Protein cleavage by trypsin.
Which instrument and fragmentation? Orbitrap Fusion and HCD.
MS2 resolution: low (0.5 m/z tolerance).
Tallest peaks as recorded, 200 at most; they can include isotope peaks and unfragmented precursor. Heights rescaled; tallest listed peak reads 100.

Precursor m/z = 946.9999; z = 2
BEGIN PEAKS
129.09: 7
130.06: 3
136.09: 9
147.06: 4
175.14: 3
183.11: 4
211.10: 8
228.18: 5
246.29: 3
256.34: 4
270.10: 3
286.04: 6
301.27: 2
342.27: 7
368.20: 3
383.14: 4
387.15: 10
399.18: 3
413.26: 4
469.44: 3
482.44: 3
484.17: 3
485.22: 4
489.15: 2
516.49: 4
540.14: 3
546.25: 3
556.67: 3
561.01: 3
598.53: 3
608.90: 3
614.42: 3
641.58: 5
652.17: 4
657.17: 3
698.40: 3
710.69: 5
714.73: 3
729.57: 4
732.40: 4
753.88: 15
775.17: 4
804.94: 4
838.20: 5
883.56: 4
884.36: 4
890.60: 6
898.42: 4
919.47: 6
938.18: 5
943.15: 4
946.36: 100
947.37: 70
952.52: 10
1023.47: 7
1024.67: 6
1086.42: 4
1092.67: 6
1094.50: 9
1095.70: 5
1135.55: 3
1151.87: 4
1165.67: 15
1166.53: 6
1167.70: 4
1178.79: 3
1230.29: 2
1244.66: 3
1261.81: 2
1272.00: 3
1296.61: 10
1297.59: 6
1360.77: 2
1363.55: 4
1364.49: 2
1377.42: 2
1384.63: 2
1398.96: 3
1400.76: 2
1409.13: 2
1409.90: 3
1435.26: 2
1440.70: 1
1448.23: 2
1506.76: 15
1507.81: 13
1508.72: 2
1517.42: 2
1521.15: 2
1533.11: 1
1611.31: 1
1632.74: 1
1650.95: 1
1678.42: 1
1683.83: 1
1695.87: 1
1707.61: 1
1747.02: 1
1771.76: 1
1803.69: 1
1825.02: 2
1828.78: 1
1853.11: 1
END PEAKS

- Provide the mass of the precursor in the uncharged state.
  Result 1891.985 Da; calc: (m/z − 1.00728) × 2.

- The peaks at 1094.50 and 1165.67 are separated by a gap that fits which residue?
  With a residue mass of 71.04, alanine (A) matches the gap of 71.17.

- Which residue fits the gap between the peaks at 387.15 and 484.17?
  The residue mass of proline (P) is 97.05, which matches the gap of 97.02.

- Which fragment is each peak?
  753.88 is y15++, 1165.67 is y12, 1506.76 is y15, 1507.81 is y15 iso1, 387.15 is b4, 1296.61 is y13, 952.52 is y9, 1094.50 is y11, 129.09 is y1-H2O, 1023.47 is y10, 1166.53 is y12 iso1, 286.04 is b3, 1297.59 is y13 iso1, 1095.70 is y11 iso1, 938.18 is precursor-H2O++, 228.18 is y2-H2O, 147.06 is y1, 484.17 is b5, 1747.02 is b18

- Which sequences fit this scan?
  GDITPLMAAANGGHVEIVK, very high

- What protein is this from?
  Ankyrin repeat domain-containing protein 17 (LOC108704484, A0A8J1M1Q9), residues 297 to 315; the same sequence is also encoded elsewhere (other genes: 2).